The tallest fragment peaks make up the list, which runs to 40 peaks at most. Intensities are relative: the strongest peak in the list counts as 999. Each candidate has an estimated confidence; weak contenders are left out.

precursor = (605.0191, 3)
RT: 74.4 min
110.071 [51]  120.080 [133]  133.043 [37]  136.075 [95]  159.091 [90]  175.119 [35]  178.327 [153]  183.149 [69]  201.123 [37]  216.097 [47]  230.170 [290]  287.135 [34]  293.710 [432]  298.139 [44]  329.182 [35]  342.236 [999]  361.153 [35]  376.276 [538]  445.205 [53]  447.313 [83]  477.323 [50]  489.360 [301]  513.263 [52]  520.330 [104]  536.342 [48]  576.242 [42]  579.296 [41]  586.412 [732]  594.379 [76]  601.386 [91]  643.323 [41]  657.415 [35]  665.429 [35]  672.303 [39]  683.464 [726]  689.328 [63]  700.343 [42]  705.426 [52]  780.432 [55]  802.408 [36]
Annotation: 201.123 = internal-IS, 216.097 = internal-TN, 230.170 = whole tag, 287.135 = internal-TNA, 293.710 = y3²⁺, 329.182 = internal-ISAG, 342.236 = y4²⁺, 376.276 = y1, 445.205 = b5, 489.360 = y2, 576.242 = b6, 586.412 = y3, 672.303 = b7-NH3, 683.464 = y4, 689.328 = b7, 802.408 = b8
Interpretation: ASTNAMLISAGLPPLK[+229.1629] (0.99)
PTMs: a TMT 6/10/11-plex tag on K16
Theoretical neutral mass: 1812.0382 Da
Intensity explained: 74%
Bonds covered: 8 of 15
Source protein: ATP-dependent RNA helicase DHX15 (DHX15, O43143)
Order taken from the database: A1-A5, S9-L12

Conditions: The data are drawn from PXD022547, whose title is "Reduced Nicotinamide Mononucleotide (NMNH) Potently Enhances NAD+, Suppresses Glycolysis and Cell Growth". Organism(s): Homo sapiens. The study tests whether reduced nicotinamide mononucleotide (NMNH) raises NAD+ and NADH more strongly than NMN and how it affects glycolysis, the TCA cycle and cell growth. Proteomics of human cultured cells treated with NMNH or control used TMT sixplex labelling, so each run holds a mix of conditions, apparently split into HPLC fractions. Digestion protease: trypsin. Which instrument and fragmentation? Orbitrap Fusion Lumos and HCD.